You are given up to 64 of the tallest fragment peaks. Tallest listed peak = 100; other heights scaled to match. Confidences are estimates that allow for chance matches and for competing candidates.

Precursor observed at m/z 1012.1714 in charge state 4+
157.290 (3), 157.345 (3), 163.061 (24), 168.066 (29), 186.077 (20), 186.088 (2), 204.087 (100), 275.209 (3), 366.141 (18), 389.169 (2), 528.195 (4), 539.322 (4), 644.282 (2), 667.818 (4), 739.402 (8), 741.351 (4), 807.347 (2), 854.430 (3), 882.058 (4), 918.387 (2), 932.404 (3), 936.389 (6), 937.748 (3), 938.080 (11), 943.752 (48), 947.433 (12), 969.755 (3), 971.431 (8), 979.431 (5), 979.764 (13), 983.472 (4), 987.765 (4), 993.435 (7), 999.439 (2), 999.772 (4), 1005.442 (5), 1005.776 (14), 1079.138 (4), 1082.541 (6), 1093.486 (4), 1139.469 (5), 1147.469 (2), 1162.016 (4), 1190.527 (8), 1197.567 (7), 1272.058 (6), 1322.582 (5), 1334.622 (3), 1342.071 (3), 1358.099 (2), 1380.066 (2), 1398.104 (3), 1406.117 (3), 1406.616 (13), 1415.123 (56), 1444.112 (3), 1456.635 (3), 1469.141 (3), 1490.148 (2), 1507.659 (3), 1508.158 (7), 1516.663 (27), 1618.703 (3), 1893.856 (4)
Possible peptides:
1. N(+1216.42)ATYGHYEPGEEFHDVEDAETYKK	90%
Modifications: an N-glycan of composition HexNAc2Hex5 on N1 | Elemental formula: C171H249N33O80 | Precursor mass error: +3.3 ppm | Backbone bonds with an ion: 18 of 23 | Neutral mass: 4044.656 Da | Residues the ladder does not order: P9-E12, A19-E20, T21-Y22
Matched peaks: {"275.209": "y2", "539.322": "y4", "739.402": "y6", "854.430": "y7", "983.472": "y8", "1082.541": "y9", "1197.567": "y10", "1334.622": "y11", "667.818": "y11^2", "741.351": "y12^2", "1893.856": "y16", "947.433": "y16^2", "1093.486": "y18^2", "1162.016": "y19^2", "1190.527": "y20^2", "1272.058": "y21^2", "1322.582": "y22^2", "882.058": "y22^3", "1358.099": "y23^2", "186.088": "b2", "644.282": "b6", "807.347": "b7", "936.389": "b8", "1342.071": "b23^2", "168.066": "HexNAc-2H2O", "186.077": "HexNAc-H2O", "204.087": "HexNAc", "366.141": "HexHexNAc", "528.195": "Hex2HexNAc", "943.752": "Y0^3", "1079.138": "Y2^3", "1415.123": "Y0^2", "1516.663": "Y1^2"}

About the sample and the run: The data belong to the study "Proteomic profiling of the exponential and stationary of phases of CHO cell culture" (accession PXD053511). The specimen is from Cricetulus griseus. Sample details: strain: CHO-K1GS (non-antibody producing); material: cell pellet; medium: CD FortiCHO with 4 mM L-glutamine; treatment: cycloheximide before harvest; dose: 100 µg/ml for 5 min; time: 96 h (exponential phase). Digestion protease: trypsin. Instrument: Orbitrap Eclipse (fragmentation by HCD).